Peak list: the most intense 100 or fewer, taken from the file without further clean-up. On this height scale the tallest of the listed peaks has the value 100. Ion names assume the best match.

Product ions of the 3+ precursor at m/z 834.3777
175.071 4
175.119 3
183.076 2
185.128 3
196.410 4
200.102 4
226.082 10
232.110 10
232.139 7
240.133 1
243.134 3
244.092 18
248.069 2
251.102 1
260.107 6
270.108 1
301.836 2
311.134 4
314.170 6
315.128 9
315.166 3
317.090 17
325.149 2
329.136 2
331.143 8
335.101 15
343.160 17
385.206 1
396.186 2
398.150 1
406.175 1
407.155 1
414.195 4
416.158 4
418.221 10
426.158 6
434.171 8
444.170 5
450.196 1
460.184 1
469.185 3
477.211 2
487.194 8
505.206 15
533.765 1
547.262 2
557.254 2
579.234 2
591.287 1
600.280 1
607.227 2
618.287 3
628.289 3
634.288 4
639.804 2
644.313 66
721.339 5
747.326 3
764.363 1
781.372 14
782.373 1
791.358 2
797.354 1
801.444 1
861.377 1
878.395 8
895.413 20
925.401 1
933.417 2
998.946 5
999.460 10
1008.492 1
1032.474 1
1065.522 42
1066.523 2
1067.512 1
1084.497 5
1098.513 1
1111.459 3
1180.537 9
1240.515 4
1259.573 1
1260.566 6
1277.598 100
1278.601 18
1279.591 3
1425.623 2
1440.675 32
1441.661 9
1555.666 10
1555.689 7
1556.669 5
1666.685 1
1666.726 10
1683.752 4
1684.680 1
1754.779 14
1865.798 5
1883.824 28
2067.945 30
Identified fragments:
175.119	y1
232.139	y2
418.221	y3
547.262	y4
644.313	y5
781.372	y6
895.413	y7
1008.492	y8
1065.522	y9
1180.537	y10
1277.598	y11
1440.675	y12
1555.689	y13
1683.752	y14
1754.779	y15
1883.824	y16
2067.945	y18
175.071	b2
335.101	b3
434.171	b4
505.206	b5
618.287	b6
747.326	b7
878.395	y7-17
1260.566	y11-17
1666.726	y14-17
1865.798	y16-18
933.417	y16-18^2
317.090	b3-18
416.158	b4-18
487.194	b5-18
600.280	b6-18
406.175	a4
477.211	a5
185.128	int(AI)
200.102	int(AQ)
232.110	int(C[Carbamidomethyl]V-28)
243.134	int(IE)
244.092	int(QD)
248.069	int(SC[Carbamidomethyl])
260.107	int(C[Carbamidomethyl]V)
270.108	int(PDG)
314.170	int(AIE)
315.128	int(AQD)
331.143	int(C[Carbamidomethyl]VA)
385.206	int(AIEA)
407.155	int(QDY)
444.170	int(EAQD)
634.288	int(PDGINH)
782.373	y6+i
1066.523	y9+i
1278.601	y11+i
Best hit: SSC[Carbamidomethyl]VAIEAQDYPDGINHPEWGR
Reliability: 99%
Other possibilities: -
Chemical formula: C107H157N31O37S | Monoisotopic mass: 2500.1077 Da | Error: +1.4 ppm | Share of listed intensity explained: 79% | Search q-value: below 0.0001 | Taxon: Sordaria macrospora | Order not shown by the fragments: none

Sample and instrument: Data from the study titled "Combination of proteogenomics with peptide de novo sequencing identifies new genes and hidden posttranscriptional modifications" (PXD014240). Sample: Sordaria macrospora. Recorded for this sample: strain: R19027 (wild type); genotype: wild type; genome: PRJNA391581; material: mycelium; time: 7 days; medium: BMM liquid medium; method: trypsin digestion, pH 8. Digest: trypsin.